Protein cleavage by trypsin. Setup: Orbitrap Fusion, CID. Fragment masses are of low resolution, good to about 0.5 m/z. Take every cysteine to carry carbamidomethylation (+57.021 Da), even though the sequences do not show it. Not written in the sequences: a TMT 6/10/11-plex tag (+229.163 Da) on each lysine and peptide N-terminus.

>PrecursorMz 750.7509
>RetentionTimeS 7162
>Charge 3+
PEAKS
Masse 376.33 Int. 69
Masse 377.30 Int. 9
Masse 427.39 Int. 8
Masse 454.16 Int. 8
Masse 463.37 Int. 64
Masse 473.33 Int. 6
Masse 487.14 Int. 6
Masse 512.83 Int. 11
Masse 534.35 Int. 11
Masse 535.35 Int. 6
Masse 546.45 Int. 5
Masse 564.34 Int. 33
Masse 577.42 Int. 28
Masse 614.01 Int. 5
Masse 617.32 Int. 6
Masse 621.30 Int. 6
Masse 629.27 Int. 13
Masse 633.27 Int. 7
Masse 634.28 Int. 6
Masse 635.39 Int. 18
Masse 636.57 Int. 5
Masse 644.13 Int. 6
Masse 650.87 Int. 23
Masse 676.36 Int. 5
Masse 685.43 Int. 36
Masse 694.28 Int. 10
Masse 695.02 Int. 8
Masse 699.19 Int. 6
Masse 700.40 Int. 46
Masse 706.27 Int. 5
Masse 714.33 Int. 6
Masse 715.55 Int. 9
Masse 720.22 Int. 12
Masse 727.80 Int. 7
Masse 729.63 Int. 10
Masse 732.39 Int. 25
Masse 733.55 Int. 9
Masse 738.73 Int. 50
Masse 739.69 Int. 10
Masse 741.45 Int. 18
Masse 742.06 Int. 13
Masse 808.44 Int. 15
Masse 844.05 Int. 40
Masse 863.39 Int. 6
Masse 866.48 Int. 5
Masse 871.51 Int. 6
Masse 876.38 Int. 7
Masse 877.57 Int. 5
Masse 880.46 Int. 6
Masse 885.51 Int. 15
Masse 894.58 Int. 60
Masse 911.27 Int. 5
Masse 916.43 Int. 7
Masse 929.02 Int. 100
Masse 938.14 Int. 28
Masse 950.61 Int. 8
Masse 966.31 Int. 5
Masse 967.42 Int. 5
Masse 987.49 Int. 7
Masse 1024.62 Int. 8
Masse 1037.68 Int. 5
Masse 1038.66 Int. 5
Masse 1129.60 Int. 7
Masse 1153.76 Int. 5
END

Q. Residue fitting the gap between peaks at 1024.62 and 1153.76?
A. Difference 129.14, in line with glutamate (E) (residue mass 129.04).

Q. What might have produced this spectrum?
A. SAVAAAPNIEFSIDATSK
Estimated confidence: 0.99

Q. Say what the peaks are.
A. 376.33 is y1; 463.37 is y2; 564.34 is y3; 635.39 is y4; 950.61 is y7; 614.01 is y9(2+); 629.27 is b5; 700.40 is b6; 1024.62 is b9; 512.83 is b9(2+); 1153.76 is b10; 577.42 is b10(2+); 650.87 is b11(2+); 694.28 is b12(2+); 808.44 is b14(2+); 844.05 is b15(2+); 894.58 is b16(2+); 938.14 is b17(2+); 617.32 is y4-H2O; 732.39 is y5-H2O; 685.43 is b12-H2O(2+); 742.06 is b13-H2O(2+); 885.51 is b16-H2O(2+); 929.02 is b17-H2O(2+); 377.30 is y1 iso1; 636.57 is y4 iso1; 733.55 is y5-H2O iso1